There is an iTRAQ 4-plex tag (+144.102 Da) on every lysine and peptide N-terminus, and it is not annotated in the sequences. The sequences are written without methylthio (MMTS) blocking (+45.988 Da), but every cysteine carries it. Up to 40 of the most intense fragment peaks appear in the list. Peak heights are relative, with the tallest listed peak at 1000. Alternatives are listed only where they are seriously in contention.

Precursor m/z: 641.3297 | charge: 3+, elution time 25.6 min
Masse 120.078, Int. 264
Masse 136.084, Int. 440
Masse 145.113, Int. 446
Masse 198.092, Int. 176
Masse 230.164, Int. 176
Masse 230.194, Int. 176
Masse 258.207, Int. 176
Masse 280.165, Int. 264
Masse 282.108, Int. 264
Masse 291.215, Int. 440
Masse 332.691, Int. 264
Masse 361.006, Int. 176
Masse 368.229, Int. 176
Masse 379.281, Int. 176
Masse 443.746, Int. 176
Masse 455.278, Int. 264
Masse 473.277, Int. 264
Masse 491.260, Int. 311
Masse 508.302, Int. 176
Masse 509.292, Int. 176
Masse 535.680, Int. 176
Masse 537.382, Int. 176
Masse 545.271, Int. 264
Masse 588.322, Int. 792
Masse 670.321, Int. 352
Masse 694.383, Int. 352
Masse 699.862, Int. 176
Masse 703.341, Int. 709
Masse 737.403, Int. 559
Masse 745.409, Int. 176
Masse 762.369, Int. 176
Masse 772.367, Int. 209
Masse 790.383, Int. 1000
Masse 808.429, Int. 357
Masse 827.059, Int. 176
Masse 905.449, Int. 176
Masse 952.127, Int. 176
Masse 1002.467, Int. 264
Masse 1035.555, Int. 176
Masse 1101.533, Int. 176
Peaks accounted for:
mz,ion
737.403,y6
808.429,y7 +A
1035.555,y9 +NI
473.277,b3 +LNT
588.322,b4 +D
703.341,b5 +D
790.383,b6 +S
491.260,y4-NH3
455.278,b3-H2O
772.367,b6-H2O
230.194,a1
Rank 1: LNTDDSPNIATQYGIR [fairly high]
Modified residues: only the fixed ones
Formula: C79[13C]3H132N23[15N]O29
Error: +0.5 ppm
Share of listed intensity explained: 42%
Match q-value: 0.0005
From protein: Thioredoxin (COLO4_33803, A0A1R3GR96)
Residues: 135-150
Protein's organism: Corchorus olitorius
Order not fixed by the main ion series: L1-T3, N8-I9, T11-R16

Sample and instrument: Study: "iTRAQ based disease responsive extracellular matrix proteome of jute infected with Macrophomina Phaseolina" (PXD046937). Sample source (organism): Corchorus olitorius. Experimental condition: run type: fraction series; material: seedling extracellular matrix; extract: CaCl2-extracted cell wall proteins; itraq mix: uninfected control (114), Macrophomina phaseolina infected 24 h (115), 48 h (116), 96 h (117); fraction: SCX fraction 3. Cleavage enzyme: trypsin. Instrument used: TripleTOF 6600.